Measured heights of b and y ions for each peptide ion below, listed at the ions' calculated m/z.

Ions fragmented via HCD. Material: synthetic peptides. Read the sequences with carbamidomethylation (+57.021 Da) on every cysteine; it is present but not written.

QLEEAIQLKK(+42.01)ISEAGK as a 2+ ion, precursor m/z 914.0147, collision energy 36
147.113	43	y1
204.134	78	y2
242.150	92	b2
275.171	100	y3
371.193	43	b3
491.246	90	y5
571.272	45	b5
604.330	49	y6
684.356	16	b6
774.436	59	y7
902.531	73	y8
1015.615	49	y9
1143.673	51	y10
1256.757	25	y11

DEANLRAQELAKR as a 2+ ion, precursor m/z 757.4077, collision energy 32
175.119	60	y1
245.077	13	b2
303.214	4	y2
316.114	5	b3
374.251	3	y3
430.157	5	b4
486.291	1	y8++
487.335	16	y4
542.833	5	y9++
543.241	2	b5
599.854	2	y10++
616.378	2	y5
635.373	46	y11++
699.342	6	b6
699.894	100	y12++
744.436	4	y6
770.379	1	b7
815.473	15	y7
1027.480	11	b9
1140.564	4	b10
1211.601	6	b11
1339.696	16	b12

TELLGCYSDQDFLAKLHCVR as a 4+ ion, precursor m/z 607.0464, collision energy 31
175.119	14	y1
231.098	100	b2
344.182	43	b3
406.732	4	y6++
434.218	11	y3
442.250	15	y7++
457.266	9	b4
498.792	16	y8++
514.287	4	b5
571.277	31	y4
572.326	33	y9++
584.623	4	y14+++
629.840	34	y10++
637.966	10	y15+++
656.973	4	y16+++
674.318	13	b6
684.361	34	y5
693.869	30	y11++
751.383	38	y12++
794.899	90	y13++
812.456	15	y6
876.430	64	y14++
883.493	23	y7
956.446	9	y15++
984.956	40	y16++
996.577	7	y8
1143.646	4	y9
1258.672	2	y10

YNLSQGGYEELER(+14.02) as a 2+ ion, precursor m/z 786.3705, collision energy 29
189.135	15	y1
278.114	97	b2
391.198	17	b3
431.261	5	y3
478.230	4	b4
560.304	12	y4
647.817	5	y11++
689.346	16	y5
852.410	5	y6
909.431	28	y7
966.453	100	y8
1094.511	49	y9
1181.543	74	y10
1294.627	26	y11

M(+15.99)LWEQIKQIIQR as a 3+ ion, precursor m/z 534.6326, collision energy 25
175.119	2	y1
261.127	12	b2
303.178	4	y2
393.253	7	y6++
416.262	10	y3
447.206	5	b3
449.795	4	y7++
513.825	6	y8++
529.346	7	y4
537.276	2	b8++
578.346	25	y9++
657.404	10	y5
671.385	100	y10++
704.307	1	b5
727.928	14	y11++
785.499	2	y6
817.391	2	b6

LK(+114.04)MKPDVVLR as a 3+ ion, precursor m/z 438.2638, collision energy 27
175.119	13	y1
288.203	18	y2
308.186	2	b4++
349.713	46	y6++
356.229	15	b2
356.712	5	b5++
387.271	33	y3
413.761	10	y7++
414.226	10	b6++
463.760	5	b7++
479.281	39	y8++
486.340	34	y4
487.270	11	b3
513.294	6	b8++
600.350	95	y9++
601.367	36	y5
615.365	5	b4
698.420	100	y6
826.515	7	y7
827.444	2	b6
926.513	3	b7
957.555	7	y8

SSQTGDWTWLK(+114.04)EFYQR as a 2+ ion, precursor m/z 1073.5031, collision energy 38
175.071	9	b2
175.119	35	y1
303.130	7	b3
303.178	17	y2
404.178	9	b4
466.241	24	y3
576.226	4	b6
613.309	55	y4
742.352	56	y5
984.490	90	y6
1097.574	86	y7
1283.653	100	y8
1384.701	71	y9
1570.780	37	y10
1685.807	7	y11
1742.828	15	y12
1843.876	7	y13